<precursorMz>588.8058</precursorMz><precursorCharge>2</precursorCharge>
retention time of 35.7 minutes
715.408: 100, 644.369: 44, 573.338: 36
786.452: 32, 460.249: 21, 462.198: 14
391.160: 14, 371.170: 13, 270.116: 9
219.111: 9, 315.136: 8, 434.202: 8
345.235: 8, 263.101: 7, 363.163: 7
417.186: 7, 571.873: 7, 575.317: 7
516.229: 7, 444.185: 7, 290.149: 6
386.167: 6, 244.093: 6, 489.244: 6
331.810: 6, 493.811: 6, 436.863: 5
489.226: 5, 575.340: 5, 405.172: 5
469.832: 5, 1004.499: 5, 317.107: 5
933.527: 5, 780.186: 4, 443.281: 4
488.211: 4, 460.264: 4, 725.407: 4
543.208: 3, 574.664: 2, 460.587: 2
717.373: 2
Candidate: AGDFAAALDVAR, confident, 99%
Modified residues: none
Molecular formula: C51H81N15O17
Calculated monoisotopic mass: 1175.5935 Da
Precursor mass error: +3.0 ppm
Bond coverage: 6 of 11
Protein match: Methionine synthase (metH, Q57FI9)
Location: 393-404
Precursor neutral mass: 1175.597 Da
Order not fixed by the main ion series: A1-D3, D9-R12
Ions assigned: y4 (460.25); y5 (573.34); y6 (644.37); y7 (715.41); y8 (786.45); y9 (933.53); b3 (244.09); b4 (391.16); b5 (462.20); b5-H2O (444.19); a5 (434.20); internal FA (219.11); internal DF (263.10); internal FAA (290.15)

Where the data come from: Biological source: Brucella abortus. Recorded for this sample: material: cell lysate; extract: Strep-tag affinity pull-down of MpcA (MagStrep XT beads). Proteins were subjected to digestion with trypsin. Which instrument? timsTOF Pro.